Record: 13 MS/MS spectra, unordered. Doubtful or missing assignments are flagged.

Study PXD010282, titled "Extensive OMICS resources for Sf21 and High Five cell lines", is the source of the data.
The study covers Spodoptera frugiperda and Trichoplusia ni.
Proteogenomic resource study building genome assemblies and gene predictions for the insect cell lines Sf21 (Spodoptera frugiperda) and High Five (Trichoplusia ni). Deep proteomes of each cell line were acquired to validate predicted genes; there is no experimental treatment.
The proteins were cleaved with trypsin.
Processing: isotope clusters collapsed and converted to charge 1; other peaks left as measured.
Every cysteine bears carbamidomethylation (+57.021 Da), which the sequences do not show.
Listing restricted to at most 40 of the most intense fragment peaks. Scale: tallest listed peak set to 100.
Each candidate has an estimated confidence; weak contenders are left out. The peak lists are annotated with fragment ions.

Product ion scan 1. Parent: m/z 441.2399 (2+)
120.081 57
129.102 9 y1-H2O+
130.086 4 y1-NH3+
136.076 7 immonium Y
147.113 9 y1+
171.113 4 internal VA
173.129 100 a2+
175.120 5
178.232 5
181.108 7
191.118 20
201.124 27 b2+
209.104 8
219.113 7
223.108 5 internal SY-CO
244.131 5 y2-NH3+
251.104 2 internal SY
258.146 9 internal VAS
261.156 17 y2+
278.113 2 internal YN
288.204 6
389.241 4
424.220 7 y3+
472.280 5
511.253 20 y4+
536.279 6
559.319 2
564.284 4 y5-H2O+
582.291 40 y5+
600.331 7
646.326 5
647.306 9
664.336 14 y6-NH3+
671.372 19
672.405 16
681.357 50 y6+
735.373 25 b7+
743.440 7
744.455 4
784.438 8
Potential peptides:
- SIVASYNK, probability 85%
- SLVASYNK, probability 10%
The I/L forms fit the peaks equally well.
Mass error: -0.2 ppm | Share of listed intensity explained: 63% | Order taken from the database: S1-I2

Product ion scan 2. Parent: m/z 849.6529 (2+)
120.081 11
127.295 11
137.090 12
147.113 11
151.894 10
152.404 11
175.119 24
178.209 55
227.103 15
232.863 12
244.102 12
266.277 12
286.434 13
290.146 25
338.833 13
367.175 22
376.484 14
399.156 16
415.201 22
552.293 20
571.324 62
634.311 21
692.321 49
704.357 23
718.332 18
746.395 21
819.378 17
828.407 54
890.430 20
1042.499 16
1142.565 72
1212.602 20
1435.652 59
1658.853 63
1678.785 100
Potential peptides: unidentified

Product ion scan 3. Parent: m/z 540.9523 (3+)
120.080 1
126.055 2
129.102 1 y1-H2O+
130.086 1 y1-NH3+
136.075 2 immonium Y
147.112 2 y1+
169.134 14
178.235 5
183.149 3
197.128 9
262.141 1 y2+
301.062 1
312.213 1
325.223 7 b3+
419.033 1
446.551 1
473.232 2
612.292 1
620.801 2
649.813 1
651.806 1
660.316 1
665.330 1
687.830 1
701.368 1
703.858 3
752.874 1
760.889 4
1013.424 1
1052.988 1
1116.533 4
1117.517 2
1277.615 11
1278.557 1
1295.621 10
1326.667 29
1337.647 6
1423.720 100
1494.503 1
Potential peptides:
- KPVQCGLLQTYADK, probability 60%

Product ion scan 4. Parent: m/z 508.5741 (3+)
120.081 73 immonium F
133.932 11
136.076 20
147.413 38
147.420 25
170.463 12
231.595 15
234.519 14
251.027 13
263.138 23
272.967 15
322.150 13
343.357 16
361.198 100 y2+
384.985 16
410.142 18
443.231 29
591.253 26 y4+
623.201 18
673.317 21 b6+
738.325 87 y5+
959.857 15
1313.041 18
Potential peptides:
- DNKIDSIFDDWR, probability 85%
Mass error: -3.1 ppm | Share of listed intensity explained: 48% | Species: Trichoplusia ni | Order taken from the database: D1-S6, W11-R12

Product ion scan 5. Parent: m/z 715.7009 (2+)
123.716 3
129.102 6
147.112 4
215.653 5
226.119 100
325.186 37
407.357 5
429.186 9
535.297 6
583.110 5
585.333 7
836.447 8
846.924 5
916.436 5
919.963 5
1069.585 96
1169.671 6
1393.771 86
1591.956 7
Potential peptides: not identified

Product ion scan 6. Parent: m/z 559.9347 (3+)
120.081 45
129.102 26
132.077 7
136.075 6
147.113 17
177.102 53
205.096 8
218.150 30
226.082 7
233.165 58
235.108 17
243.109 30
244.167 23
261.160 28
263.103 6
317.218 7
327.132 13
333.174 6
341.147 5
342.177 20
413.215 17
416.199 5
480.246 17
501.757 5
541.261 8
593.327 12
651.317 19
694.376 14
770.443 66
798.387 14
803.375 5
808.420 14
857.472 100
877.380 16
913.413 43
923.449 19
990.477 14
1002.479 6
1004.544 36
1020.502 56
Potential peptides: no confident match

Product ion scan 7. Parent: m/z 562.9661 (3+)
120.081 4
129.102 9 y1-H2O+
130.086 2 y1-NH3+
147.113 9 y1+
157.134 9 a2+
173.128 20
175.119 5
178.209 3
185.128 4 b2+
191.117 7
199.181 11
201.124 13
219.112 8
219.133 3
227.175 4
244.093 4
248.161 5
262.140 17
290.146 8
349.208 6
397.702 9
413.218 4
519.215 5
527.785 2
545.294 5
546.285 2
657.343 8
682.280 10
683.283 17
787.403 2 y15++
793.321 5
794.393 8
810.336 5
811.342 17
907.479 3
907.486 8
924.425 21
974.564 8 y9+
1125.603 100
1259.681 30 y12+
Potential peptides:
- IANEPGMSNAVQSIKK, probability 90%
Mass error: -0.3 ppm | Share of listed intensity explained: 18% | Species: Trichoplusia ni | Order taken from the database: N3-E4, P5-M7, S8-K15

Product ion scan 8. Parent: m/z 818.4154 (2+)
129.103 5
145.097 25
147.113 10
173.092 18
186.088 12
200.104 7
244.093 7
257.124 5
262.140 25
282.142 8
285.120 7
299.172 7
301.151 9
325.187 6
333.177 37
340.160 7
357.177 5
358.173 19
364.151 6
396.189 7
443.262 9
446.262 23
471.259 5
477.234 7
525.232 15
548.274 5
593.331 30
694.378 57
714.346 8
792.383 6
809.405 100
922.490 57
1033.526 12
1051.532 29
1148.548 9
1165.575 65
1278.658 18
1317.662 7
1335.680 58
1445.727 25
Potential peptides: unknown

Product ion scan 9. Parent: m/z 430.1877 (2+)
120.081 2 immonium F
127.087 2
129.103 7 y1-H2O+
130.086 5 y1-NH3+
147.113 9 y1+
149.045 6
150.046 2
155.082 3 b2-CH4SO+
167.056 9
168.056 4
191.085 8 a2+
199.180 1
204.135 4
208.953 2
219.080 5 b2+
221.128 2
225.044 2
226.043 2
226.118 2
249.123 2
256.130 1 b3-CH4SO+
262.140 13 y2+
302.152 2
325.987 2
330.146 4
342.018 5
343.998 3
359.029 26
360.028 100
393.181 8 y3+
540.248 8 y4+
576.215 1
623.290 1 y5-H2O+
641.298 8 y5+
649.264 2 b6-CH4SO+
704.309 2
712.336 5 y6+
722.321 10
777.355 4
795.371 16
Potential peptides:
- M(ox)ATFMDK, probability 98%
Mass error: -0.8 ppm | Share of listed intensity explained: 28% | Order taken from the database: none

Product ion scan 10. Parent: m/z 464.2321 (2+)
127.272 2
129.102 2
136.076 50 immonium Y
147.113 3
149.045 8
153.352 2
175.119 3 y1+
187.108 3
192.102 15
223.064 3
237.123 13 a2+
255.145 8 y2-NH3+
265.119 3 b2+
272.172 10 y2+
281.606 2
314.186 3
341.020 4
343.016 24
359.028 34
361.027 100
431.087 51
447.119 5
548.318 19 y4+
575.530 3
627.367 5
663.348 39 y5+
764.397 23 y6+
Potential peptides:
- YTDYIPR, probability 90%
Mass error: -0.1 ppm | Share of listed intensity explained: 39% | Species: Trichoplusia ni | Order taken from the database: Y4-I5

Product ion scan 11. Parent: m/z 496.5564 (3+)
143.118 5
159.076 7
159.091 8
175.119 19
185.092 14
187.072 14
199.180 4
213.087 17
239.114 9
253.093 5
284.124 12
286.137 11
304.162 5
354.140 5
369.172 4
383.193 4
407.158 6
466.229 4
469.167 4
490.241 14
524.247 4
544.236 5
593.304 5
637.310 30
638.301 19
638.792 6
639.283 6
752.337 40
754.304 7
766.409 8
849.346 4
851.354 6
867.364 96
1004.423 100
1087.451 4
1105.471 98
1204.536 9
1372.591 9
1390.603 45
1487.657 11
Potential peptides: unidentified

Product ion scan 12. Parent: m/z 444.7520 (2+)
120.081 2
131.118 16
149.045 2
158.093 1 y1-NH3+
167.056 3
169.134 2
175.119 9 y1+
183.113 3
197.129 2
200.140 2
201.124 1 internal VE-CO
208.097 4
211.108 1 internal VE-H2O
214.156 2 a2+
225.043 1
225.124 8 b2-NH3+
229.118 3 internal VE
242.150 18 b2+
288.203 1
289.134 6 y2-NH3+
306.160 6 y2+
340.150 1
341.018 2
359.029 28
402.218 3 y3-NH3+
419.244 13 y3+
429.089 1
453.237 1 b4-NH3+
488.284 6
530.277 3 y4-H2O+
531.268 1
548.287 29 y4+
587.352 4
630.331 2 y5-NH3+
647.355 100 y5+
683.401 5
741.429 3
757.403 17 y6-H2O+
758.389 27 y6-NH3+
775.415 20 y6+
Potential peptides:
- LQVEIMR, probability 99%
Mass error: -0.5 ppm | Share of listed intensity explained: 75% | Order taken from the database: none

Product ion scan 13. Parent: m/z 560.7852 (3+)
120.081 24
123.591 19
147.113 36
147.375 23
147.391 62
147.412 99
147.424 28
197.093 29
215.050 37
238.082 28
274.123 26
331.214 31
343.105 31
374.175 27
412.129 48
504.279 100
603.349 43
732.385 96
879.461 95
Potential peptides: unknown